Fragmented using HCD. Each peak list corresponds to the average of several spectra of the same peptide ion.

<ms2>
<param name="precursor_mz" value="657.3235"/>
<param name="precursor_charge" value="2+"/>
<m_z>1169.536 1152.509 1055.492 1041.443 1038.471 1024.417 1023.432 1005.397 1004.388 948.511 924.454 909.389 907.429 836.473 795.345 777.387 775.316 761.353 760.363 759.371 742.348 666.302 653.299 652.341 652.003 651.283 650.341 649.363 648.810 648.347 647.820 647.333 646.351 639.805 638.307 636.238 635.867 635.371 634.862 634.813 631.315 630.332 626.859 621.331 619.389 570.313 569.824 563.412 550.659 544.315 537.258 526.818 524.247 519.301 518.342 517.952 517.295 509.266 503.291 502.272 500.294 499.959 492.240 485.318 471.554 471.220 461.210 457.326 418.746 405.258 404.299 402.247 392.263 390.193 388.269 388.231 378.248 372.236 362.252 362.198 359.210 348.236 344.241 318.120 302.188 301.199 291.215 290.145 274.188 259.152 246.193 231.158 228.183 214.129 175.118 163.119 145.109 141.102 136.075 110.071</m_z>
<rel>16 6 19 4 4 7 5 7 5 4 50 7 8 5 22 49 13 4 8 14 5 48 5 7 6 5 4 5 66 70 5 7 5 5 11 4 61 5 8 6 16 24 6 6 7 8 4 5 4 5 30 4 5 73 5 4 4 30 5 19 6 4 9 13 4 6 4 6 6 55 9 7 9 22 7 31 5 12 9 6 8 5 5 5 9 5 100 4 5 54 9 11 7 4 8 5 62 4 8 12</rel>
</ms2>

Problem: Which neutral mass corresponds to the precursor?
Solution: With 1.00728 as the proton mass, (m/z − 1.00728) × 2 = 1312.632 Da.

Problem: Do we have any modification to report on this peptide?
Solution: Yes - an iTRAQ 4-plex tag on the N-terminus and an iTRAQ 4-plex tag on K8.

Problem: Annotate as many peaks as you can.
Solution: y1 = 291.215 | y2 = 405.258 | y3 = 519.301 | y4 = 648.347 | y5 = 777.387 | y6 = 924.454 | y7 = 1055.492 | b1 = 259.152 | b2 = 390.193 | b3 = 537.258 | b4 = 666.302 | b5 = 795.345 | b6 = 909.389 | b7 = 1023.432 | y1-NH3 = 274.188 | y2-NH3 = 388.231 | y3-NH3 = 502.272 | y4-H2O = 630.332 | y4-NH3 = 631.315 | y5-H2O = 759.371 | y5-NH3 = 760.363 | y6-NH3 = 907.429 | y7-NH3 = 1038.471 | a1 = 231.158 | a2 = 362.198 | a3 = 509.266 | a4 = 638.307 | prec-NH3++ = 648.810 | cleaved tag = 145.109

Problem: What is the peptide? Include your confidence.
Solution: (itraq4)-NMFEENNK(itraq4) (0.99)

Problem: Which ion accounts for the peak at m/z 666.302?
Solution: m/z 666.302: b4, the first 4 residues (NMFE), charge 1+.